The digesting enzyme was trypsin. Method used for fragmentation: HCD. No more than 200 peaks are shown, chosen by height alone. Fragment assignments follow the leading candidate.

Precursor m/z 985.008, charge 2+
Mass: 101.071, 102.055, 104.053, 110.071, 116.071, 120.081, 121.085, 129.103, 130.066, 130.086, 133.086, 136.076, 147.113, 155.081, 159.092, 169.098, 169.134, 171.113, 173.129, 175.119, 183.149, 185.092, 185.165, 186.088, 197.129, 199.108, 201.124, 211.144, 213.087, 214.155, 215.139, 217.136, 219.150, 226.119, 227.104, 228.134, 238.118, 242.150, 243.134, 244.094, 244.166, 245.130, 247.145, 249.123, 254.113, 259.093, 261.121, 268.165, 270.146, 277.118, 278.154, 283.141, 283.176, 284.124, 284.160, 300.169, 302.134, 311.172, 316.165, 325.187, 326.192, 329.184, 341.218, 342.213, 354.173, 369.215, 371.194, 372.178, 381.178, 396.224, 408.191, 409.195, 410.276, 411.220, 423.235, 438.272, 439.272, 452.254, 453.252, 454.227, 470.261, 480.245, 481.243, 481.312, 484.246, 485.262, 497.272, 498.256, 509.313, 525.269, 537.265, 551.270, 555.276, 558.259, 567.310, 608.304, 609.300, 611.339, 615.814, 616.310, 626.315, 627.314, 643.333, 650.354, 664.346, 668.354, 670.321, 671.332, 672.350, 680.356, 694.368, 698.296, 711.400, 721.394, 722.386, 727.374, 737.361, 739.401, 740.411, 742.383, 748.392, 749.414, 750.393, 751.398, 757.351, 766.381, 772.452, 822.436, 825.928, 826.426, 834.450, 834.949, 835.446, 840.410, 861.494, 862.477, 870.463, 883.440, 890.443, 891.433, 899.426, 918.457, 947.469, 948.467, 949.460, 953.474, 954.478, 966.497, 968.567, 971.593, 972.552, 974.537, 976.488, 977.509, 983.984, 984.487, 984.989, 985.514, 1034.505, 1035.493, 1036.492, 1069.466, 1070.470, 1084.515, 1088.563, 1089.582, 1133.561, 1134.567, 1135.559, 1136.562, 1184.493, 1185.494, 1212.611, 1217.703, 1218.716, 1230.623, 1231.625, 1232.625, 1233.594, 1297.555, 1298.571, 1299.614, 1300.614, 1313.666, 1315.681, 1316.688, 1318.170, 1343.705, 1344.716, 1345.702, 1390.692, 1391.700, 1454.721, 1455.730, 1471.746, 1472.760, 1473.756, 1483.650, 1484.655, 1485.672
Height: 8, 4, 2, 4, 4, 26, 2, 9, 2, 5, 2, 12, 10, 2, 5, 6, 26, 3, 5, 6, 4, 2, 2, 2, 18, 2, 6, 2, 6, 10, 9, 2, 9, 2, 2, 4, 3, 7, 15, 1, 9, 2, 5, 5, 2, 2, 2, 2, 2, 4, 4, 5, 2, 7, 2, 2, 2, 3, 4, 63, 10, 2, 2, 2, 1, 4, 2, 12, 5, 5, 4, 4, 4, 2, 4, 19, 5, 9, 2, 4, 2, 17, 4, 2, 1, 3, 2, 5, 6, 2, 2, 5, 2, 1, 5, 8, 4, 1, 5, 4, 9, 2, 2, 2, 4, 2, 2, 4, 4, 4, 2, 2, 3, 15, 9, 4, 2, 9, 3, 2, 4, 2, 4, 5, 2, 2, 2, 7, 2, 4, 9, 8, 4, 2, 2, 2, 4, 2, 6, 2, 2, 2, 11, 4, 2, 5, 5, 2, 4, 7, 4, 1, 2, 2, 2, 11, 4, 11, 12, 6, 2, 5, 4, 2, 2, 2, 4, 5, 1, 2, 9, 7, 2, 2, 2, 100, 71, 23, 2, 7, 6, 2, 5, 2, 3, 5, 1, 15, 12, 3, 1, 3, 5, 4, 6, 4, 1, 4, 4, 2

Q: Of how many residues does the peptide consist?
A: Number of residues: 19.

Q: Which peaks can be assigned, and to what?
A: 147.113 y1, 278.154 y2, 551.270 y5, 664.346 y6, 890.443 y8, 947.469 y9, 1034.505 y10, 1133.561 y11, 1230.623 y12, 615.814 y12++, 1343.705 y13, 672.350 y13++, 1471.746 y14, 834.450 y16++, 302.134 b3, 498.256 b5, 626.315 b6, 739.401 b7, 129.103 y1-H2O, 130.086 y1-NH3, 1212.611 y12-H2O, 1454.721 y14-NH3, 727.374 y14-H2O++, 825.928 y16-NH3++, 213.087 b2-H2O, 284.124 b3-H2O, 381.178 b4-H2O, 480.245 b5-H2O, 608.304 b6-H2O, 721.394 b7-H2O, 722.386 b7-NH3, 102.055 a1, 470.261 a5, 711.400 a7, 976.488 precursor-NH3++, 268.165 int. APV, 270.146 int. TAP, 284.160 int. PVS, 325.187 int. PVQ, 341.218 int. VQL, 369.215 int. TAPV, 396.224 int. APVQ, 411.220 int. PELA, 438.272 int. PVQL, 101.071 Imm-Q, 104.053 Imm-M, 326.192 int. PVQ 13C, 439.272 int. PVQL 13C, 616.310 y12++ 13C, 627.314 b6 13C, 740.411 b7 13C, 834.949 y16++ 13C, 835.446 y16++ 13C2, 948.467 y9 13C, 1134.567 y11 13C, 1231.625 y12 13C, 1232.625 y12 13C2, 1344.716 y13 13C, 1455.730 y14-NH3 13C, 1472.760 y14 13C, 1473.756 y14 13C2

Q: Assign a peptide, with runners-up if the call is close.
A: ETAPVQLPVSGPELAAMMK
P(correct): 99%
Alternative assignments: none

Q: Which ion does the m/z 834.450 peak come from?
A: m/z 834.450 represents y16++, namely the last 16 residues (PVQLPVSGPELAAMMK), charge 2+.

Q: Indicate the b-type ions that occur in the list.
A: b3, b5, b6 and b7.